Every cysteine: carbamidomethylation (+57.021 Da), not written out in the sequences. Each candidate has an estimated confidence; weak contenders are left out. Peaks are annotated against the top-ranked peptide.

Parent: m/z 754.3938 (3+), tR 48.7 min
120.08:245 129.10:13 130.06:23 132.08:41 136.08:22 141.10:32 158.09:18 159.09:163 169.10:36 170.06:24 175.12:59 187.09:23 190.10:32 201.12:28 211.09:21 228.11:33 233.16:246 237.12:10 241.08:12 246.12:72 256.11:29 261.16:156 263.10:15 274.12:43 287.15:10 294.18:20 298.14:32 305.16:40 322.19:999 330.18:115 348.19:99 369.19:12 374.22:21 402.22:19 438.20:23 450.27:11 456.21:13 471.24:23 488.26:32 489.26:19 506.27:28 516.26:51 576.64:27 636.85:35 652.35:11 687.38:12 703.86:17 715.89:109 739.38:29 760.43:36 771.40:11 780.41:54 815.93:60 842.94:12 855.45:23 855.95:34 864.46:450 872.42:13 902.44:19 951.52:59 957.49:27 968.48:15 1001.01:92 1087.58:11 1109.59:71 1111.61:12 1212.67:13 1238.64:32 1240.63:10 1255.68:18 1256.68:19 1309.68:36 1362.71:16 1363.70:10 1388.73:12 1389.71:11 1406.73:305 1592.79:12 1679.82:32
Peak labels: 175.12 (y1) | 322.19 (y2) | 760.43 (y6) | 636.85 (y11 2+) | 687.38 (y12 2+) | 715.89 (y13 2+) | 780.41 (y14 2+) | 815.93 (y15 2+) | 864.46 (y16 2+) | 957.49 (y17 2+) | 1001.01 (y18 2+) | 261.16 (b2) | 348.19 (b3) | 158.09 (y1-NH3) | 305.16 (y2-NH3) | 1087.58 (y9-NH3) | 1255.68 (y11-NH3) | 771.40 (y14-H2O 2+) | 855.45 (y16-H2O 2+) | 330.18 (b3-H2O) | 516.26 (b4-H2O) | 233.16 (a2) | 141.10 (PA-CO internal) | 169.10 (PA internal) | 201.12 (LS internal) | 246.12 (SW-CO internal) | 256.11 (SW-H2O internal) | 263.10 (DF internal) | 274.12 (SW internal) | 298.14 (PAE internal) | 456.21 (PAEGT internal) | 120.08 (imm F) | 159.09 (imm W) | 855.95 (y16-H2O 2+ M+1)
ID: FLSWPAEGTPASTRPLLDFR (99%)
Modifications: none
Formula: C105H157N27O29
Precursor mass error: -2.0 ppm
Intensity explained: 73%
Bond coverage: 11 of 19
Organism: Homo sapiens

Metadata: Derived from Homo sapiens. Note that fragmentation was by HCD.